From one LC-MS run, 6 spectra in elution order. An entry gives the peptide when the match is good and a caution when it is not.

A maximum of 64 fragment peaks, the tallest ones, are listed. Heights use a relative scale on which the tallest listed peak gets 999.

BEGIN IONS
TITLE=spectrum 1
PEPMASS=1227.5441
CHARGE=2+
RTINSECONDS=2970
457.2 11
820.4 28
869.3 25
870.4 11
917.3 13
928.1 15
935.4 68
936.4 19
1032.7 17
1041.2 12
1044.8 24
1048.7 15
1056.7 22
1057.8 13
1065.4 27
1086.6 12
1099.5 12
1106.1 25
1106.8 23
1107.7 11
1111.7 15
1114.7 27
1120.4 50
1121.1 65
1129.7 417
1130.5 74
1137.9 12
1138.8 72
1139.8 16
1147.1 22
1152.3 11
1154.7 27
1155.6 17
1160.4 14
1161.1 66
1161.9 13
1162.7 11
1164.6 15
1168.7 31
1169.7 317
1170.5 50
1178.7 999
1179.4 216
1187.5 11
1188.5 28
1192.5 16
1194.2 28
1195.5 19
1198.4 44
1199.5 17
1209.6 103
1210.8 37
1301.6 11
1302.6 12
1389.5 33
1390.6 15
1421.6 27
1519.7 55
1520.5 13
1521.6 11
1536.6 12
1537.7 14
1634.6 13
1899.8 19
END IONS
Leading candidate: LQHTGPADDGATRS[Phospho]PSIDS[Phospho]IQK
Assignment confidence: likely, 75%
Alternatives: LQHTGPADDGATRS[Phospho]PS[Phospho]IDSIQK (unlikely, 10%)
Taxon: Mus musculus
Peak annotations (first sequence):
b8	820.4
y8-H3PO4	869.3
b9	935.4
b9 iso1	936.4
b21(2+)	1154.7
precursor-H3PO4(2+)	1178.7
y10-H3PO4	1192.5
b14-H3PO4	1389.5
b14-H3PO4 iso1	1390.6
y13-H3PO4	1421.6
y13	1519.7
y13 iso1	1520.5

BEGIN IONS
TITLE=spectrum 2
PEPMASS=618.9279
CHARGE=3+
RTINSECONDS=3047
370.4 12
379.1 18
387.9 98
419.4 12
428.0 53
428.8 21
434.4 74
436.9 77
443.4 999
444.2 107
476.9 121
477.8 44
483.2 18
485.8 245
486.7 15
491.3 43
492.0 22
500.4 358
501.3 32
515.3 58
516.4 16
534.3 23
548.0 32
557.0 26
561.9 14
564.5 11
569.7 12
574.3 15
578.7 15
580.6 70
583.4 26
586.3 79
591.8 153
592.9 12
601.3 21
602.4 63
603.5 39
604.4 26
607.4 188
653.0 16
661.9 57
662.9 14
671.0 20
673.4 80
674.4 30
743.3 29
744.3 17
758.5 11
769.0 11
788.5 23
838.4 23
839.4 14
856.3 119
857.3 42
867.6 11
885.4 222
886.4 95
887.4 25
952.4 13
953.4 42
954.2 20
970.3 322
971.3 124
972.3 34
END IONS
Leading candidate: S[Phospho]HSS[Phospho]PSLNPDASPVTAK
Assignment confidence: possible, 45%
Alternatives: SHS[Phospho]S[Phospho]PSLNPDASPVTAK (unlikely, 25%); S[Phospho]HS[Phospho]SPSLNPDASPVTAK (unlikely, 15%); SHSS[Phospho]PS[Phospho]LNPDASPVTAK (unlikely, 5%)
Taxon: Mus musculus
Peak annotations (first sequence):
b8-H3PO4(2+)	436.9
y9(2+)	443.4
b8-H2O(2+)	476.9
b8(2+)	485.8
y10(2+)	500.4
y5	515.3
y5 iso1	516.4
b9(2+)	534.3
y11(2+)	557.0
b10(2+)	591.8
y6	602.4
y7	673.4
y7 iso1	674.4
b6	743.3
b6 iso1	744.3
y8	788.5
b7	856.3
b7 iso1	857.3
y9	885.4
y9 iso1	886.4
b8	970.3
b8 iso1	971.3

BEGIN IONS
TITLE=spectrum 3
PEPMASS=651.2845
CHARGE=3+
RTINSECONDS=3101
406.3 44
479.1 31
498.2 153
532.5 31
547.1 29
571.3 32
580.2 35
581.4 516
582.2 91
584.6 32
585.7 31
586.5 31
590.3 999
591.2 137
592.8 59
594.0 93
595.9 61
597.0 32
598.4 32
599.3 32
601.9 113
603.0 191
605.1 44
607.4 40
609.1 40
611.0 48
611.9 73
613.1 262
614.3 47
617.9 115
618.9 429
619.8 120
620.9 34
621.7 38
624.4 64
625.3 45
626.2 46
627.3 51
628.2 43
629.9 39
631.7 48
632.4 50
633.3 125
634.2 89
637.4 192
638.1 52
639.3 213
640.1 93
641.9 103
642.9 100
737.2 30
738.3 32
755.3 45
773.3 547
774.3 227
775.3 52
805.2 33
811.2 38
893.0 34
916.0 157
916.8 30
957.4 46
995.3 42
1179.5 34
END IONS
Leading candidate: M[Oxidation]GPSSSPIPSPSPSPTDS[Phospho]K
Assignment confidence: unlikely, 25%
Alternatives: M[Oxidation]GPSSSPIPSPSPS[Phospho]PTDSK (unlikely, 25%); M[Oxidation]GPSSSPIPSPSPSPT[Phospho]DSK (unlikely, 5%)
Peak annotations (first sequence):
y9(2+)	498.2
b12(2+)	571.3
y11-H2O(2+)	581.4
y11(2+)	590.3
precursor-H3PO4(3+)	618.9
y5	627.3
b8	773.3
b8 iso1	774.3
b10	957.4
y9	995.3
y11	1179.5

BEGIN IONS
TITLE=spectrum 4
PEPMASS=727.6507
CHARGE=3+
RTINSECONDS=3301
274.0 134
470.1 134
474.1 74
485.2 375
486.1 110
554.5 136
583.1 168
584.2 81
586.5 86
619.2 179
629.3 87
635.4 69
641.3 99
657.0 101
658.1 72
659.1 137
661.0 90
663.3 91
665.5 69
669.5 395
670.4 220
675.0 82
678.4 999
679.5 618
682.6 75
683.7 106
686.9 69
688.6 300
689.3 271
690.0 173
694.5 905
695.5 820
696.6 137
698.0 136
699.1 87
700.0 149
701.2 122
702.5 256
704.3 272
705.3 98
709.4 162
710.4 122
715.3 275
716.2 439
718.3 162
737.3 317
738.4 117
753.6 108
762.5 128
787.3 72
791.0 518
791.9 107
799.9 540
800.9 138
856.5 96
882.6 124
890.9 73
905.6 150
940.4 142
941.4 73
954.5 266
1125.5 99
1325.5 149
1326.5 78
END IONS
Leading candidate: SS[Phospho]QSLPSDSSPQLQQEQPTG
Assignment confidence: unlikely, 30%
Alternatives: SSQSLPSDSS[Phospho]PQLQQEQPTG (unlikely, 20%); S[Phospho]SQSLPSDSSPQLQQEQPTG (unlikely, 20%); SSQS[Phospho]LPSDSSPQLQQEQPTG (unlikely, 10%)
Peak annotations (first sequence):
y3	274.0
b4	470.1
b5-H3PO4 or b9(2+)	485.2
b5	583.1
b5 iso1	584.2
b12(2+) or y6-H2O	641.3
y6	659.1
b6-NH3	663.3
b7-H3PO4	669.5
b7-H3PO4 iso1	670.4
b13(2+)	698.0
y7	787.3
b17-H3PO4(2+)	905.6
y10	1125.5

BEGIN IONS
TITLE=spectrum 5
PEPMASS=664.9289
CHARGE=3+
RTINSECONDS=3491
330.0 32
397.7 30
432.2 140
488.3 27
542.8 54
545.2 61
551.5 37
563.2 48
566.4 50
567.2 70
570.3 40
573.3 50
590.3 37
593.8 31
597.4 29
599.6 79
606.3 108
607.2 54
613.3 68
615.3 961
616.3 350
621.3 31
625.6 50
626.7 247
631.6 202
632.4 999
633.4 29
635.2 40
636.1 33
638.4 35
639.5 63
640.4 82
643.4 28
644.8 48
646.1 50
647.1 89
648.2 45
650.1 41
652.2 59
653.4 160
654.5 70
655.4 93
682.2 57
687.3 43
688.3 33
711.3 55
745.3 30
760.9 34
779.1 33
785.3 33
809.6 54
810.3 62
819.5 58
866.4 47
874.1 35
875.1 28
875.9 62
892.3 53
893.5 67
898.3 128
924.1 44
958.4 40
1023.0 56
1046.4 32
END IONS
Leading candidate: LELSEDS[Phospho]PNS[Phospho]EQELDK
Assignment confidence: likely, 80%
Alternatives: LELS[Phospho]EDS[Phospho]PNSEQELDK (unlikely, 5%)
Peak annotations (first sequence):
y5-NH3	615.3
y5-NH3 iso1	616.3
b6	687.3
y11(2+)	711.3

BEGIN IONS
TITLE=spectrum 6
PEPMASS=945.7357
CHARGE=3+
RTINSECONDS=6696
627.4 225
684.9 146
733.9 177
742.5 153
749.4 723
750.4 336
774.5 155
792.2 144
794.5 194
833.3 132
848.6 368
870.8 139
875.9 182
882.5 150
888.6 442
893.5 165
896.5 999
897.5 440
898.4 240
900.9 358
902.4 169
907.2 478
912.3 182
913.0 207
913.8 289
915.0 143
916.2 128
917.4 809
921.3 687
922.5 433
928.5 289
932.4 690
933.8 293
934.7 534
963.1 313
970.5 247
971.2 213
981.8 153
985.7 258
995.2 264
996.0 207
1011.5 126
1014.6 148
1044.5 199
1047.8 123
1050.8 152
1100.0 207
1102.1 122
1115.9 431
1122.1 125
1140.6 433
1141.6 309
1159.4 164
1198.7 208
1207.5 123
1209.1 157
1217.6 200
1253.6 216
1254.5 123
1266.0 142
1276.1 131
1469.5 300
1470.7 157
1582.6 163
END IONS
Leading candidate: ES[Phospho]ETFSDSS[Phospho]PIEIIDEFPTFVSAK
Assignment confidence: unlikely, 25%
Alternatives: ESETFS[Phospho]DSS[Phospho]PIEIIDEFPTFVSAK (unlikely, 20%); ESETFSDS[Phospho]S[Phospho]PIEIIDEFPTFVSAK (unlikely, 15%); ESET[Phospho]FSDSS[Phospho]PIEIIDEFPTFVSAK (unlikely, 15%)
Peak annotations (first sequence):
y11(2+)	627.4
y7	749.4
y7 iso1	750.4
b13(2+)	792.2
b14(2+)	848.6
y8	896.5
y8 iso1	897.5
b16-H3PO4(2+)	921.3
b16(2+)	970.5
y10	1140.6
y10 iso1	1141.6
b20-H2O(2+)	1207.5
y11	1253.6
y11 iso1	1254.5
b21(2+)	1266.0
b12	1469.5
b12 iso1	1470.7
b13	1582.6

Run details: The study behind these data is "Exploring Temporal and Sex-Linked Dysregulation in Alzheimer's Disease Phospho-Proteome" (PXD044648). The biological material was derived from Mus musculus. The sample: material: hippocampus; time: 9 months of age; extract: TiO2-enriched phosphopeptides. The protease here was trypsin. The instrument was LTQ Orbitrap Elite, and the fragmentation method was CID. MS2 resolution: low (0.5 m/z tolerance).